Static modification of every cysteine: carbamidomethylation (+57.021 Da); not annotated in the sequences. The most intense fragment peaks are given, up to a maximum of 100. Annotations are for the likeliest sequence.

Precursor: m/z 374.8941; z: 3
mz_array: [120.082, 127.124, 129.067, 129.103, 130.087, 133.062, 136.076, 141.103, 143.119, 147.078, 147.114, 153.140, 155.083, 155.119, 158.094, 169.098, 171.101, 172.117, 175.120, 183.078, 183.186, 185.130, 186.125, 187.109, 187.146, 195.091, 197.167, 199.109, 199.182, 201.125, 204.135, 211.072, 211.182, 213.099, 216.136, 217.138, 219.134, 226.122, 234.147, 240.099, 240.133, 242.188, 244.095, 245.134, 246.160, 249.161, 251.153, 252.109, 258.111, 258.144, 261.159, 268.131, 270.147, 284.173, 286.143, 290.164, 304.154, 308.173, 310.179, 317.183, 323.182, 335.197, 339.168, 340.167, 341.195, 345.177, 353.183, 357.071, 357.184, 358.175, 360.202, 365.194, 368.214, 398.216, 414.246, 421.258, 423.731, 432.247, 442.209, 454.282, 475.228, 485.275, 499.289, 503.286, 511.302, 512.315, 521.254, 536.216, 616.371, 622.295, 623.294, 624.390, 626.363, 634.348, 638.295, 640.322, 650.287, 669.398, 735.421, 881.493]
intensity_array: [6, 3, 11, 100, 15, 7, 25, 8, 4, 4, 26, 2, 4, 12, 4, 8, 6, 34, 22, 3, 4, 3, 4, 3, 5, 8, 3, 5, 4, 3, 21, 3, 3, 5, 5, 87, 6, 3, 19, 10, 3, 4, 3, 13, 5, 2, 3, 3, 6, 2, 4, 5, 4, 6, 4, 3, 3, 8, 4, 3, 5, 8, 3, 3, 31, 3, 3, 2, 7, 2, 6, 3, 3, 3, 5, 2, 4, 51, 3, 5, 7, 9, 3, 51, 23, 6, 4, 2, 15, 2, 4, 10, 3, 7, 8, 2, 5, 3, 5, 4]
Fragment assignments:
y1+ +K 147.114
y2+ +G 204.135
y3+ +H 341.195
y3++ 171.101
y4+ +I 454.282
y5+ +G 511.302
y6+ +L 624.390
y8+ +EQ 881.493
b2+ +LK 242.188
b4+ +EQ 499.289
b6+ +LG 669.398
y1-H2O+ 129.103
y1-NH3+ 130.087
y2-H2O+ 186.125
y2-NH3+ 187.109
y7-NH3+ 735.421
y7-NH3++ 368.214
y8-H2O++ 432.247
int. GIH 308.173
int. GIHG 365.194
int. LGIH 421.258
Top hit: LKEQLGIHGK 99%
Modifications: none
Share of listed intensity explained: 36%
From protein: eIF-4F 25 kDa subunit (732913, Q1HPI1)
Residues: 178-187
Protein's organism: Bombyx mori
Measured neutral mass: 1121.660 Da
Order taken from the database: L1-K2, E3-Q4

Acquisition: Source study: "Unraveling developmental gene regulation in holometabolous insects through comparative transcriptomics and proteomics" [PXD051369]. Species of origin: Bombyx mori. Experimental condition: material: whole animal; time: egg, freshly laid (white); stage: egg. Cleaved with trypsin. Instrument and fragmentation method: Orbitrap Exploris 480, HCD.